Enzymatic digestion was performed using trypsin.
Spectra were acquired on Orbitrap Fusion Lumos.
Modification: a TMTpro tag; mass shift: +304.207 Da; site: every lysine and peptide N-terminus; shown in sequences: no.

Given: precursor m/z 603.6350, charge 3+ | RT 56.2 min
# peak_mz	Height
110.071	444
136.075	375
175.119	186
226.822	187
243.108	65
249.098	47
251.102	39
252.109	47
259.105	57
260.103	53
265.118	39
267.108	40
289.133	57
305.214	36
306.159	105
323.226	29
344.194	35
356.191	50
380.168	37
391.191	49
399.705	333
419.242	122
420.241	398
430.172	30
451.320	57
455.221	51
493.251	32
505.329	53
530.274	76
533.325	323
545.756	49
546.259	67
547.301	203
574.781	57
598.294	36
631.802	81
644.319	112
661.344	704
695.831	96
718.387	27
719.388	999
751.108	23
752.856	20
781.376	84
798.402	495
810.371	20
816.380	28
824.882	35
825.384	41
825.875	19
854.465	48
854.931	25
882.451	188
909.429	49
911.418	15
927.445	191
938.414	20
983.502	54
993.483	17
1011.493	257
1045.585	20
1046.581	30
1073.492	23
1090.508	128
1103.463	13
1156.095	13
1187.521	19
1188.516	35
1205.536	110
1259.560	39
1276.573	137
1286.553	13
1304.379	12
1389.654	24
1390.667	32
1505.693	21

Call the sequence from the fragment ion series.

Precursor m/z = 603.6350, charge = 3+, neutral mass = 1807.883 Da.

Start at 19.018 (water plus a proton) and follow the y series from the C-terminus:
y1 175.119: +156.101 = R
y2 306.159: +131.040 = M
y3 419.242: +113.083 = L/I
y4 547.301: +128.059 = Q
y5 661.344: +114.043 = N
y6 798.402: +137.058 = H
y7 927.445: +129.043 = E
y8 1090.508: +163.063 = Y
y9 1205.536: +115.028 = D
y10 1276.573: +71.037 = A
y11 1389.654: +113.081 = L/I
Gap from the last y ion to MH+: 419.24 = D with the terminal +304.21

Here is the b series, read from the N-terminus and starting from a proton (1.007):
b1 420.241: +419.234 = D with the terminal +304.21
b2 533.325: +113.084 = L/I
b? 719.388: +186.063 = a mass that would fit W, or A + D, or E + G
b? 882.451: +163.063 = Y
b? 1011.493: +129.042 = E

The spectrum is assigned to DIADYEHNQLMR, calculated mass 1807.885 Da. The mass differences alone cannot distinguish L from I.

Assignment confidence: high, 99%
Explained peaks:
m/z 110.071: imm H
m/z 136.075: imm Y
m/z 175.119: y1
m/z 243.108: int NQ
m/z 249.098: int EH-H2O
m/z 252.109: int HN
m/z 267.108: int EH
m/z 289.133: y2-NH3
m/z 305.214: whole tag
m/z 306.159: y2
m/z 356.191: int NQL
m/z 380.168: int HNQ
m/z 391.191: y6-NH3(2+)
m/z 399.705: y6(2+)
m/z 419.242: y3
m/z 420.241: b1
m/z 430.172: int YEH
m/z 455.221: y7-H2O(2+)
m/z 493.251: int HNQL
m/z 505.329: a2
m/z 530.274: y4-NH3
m/z 533.325: b2
m/z 545.756: y8(2+)
m/z 547.301: y4
m/z 574.781: b7(2+)
m/z 631.802: b8(2+)
m/z 644.319: y5-NH3
m/z 661.344: y5
m/z 695.831: b9(2+)
m/z 719.388: b4
m/z 781.376: y6-NH3
m/z 798.402: y6
m/z 882.451: b5
m/z 909.429: y7-H2O
m/z 927.445: y7
m/z 983.502: a6
m/z 993.483: b6-H2O
m/z 1011.493: b6
m/z 1090.508: y8
m/z 1187.521: y9-H2O
m/z 1188.516: y9-NH3
m/z 1205.536: y9
m/z 1276.573: y10
m/z 1389.654: y11
m/z 1390.667: y11+i